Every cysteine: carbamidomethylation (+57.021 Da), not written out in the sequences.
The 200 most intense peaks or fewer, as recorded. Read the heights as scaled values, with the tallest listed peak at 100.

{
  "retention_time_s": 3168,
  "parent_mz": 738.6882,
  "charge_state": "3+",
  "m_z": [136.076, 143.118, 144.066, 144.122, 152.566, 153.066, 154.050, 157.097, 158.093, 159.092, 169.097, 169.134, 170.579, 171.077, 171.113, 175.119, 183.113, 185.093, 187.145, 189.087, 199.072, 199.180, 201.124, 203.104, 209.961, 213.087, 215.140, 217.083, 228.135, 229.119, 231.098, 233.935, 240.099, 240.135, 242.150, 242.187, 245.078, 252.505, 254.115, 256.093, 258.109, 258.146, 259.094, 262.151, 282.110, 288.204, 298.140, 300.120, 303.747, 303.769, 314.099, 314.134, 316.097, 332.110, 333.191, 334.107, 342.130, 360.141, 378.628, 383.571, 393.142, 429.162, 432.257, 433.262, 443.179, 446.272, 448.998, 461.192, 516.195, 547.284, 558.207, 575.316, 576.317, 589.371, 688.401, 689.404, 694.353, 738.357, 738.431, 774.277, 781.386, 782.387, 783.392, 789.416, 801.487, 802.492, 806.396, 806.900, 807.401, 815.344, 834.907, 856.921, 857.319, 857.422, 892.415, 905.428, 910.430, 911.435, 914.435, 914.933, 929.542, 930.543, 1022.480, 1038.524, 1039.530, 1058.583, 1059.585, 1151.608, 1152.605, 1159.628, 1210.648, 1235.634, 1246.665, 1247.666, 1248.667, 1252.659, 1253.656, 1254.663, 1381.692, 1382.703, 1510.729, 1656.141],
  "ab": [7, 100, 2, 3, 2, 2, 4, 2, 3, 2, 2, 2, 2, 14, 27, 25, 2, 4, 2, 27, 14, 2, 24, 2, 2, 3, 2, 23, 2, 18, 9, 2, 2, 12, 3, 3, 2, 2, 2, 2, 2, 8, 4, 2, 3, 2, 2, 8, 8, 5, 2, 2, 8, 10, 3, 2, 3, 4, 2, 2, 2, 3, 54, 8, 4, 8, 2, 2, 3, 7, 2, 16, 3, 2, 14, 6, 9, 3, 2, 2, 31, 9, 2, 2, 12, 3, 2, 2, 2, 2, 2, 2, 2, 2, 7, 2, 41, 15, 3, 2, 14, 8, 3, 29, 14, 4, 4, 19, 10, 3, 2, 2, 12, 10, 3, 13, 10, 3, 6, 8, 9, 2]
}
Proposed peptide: GLSEDTTEETLKESFDGSIR, 99%
PTMs: none
Molecular formula: C92H148N24O39
Calculated monoisotopic mass: 2213.0336 Da
Explained intensity: 70%
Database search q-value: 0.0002
Species: Equus caballus
Peaks accounted for:
* 143.118 = a2
* 144.122 = a2 13C
* 158.093 = y1-NH3
* 171.113 = b2
* 175.119 = y1
* 183.113 = int(LS-H2O)
* 185.093 = int(TT-H2O)
* 187.145 = int(TL-CO)
* 189.087 = int(SE-CO)
* 199.072 = int(SE-H2O)
* 201.124 = int(LS)
* 203.104 = int(TT)
* 213.087 = int(TE-H2O)
* 215.140 = int(TL)
* 217.083 = int(SE)
* 231.098 = int(TE)
* 240.135 = b3-H2O
* 242.187 = int(LK)
* 245.078 = int(ED)
* 258.146 = b3
* 259.094 = int(EE)
* 288.204 = y2
* 314.099 = int(SED-H2O)
* 332.110 = int(SED)
* 342.130 = int(TEE-H2O)
* 360.141 = int(TEE)
* 432.257 = y4
* 433.262 = y4 13C
* 461.192 = int(TTEE)
* 547.284 = y5
* 694.353 = y6
* 781.386 = y7
* 782.387 = y7 13C
* 783.392 = y7 13C2
* 806.396 = y14++
* 806.900 = y14++ 13C
* 807.401 = y14++ 13C2
* 815.344 = b8-H2O
* 856.921 = y15++
* 857.422 = y15++ 13C
* 892.415 = y8-H2O
* 905.428 = y16-H2O++
* 910.430 = y8
* 911.435 = y8 13C
* 914.435 = y16++
* 914.933 = y16++ 13C
* 1022.480 = y18++
* 1038.524 = y9
* 1039.530 = y9 13C
* 1151.608 = y10
* 1152.605 = y10 13C
* 1235.634 = y11-NH3
* 1252.659 = y11
* 1253.656 = y11 13C
* 1254.663 = y11 13C2
* 1381.692 = y12
* 1382.703 = y12 13C
* 1510.729 = y13

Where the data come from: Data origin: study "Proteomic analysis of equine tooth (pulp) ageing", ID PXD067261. The sample originates from Equus caballus. Sample details: material: dental pulp of cheek tooth; extract: guanidine hydrochloride extract. Protein digestion was performed with trypsin. Which instrument? Q Exactive HF.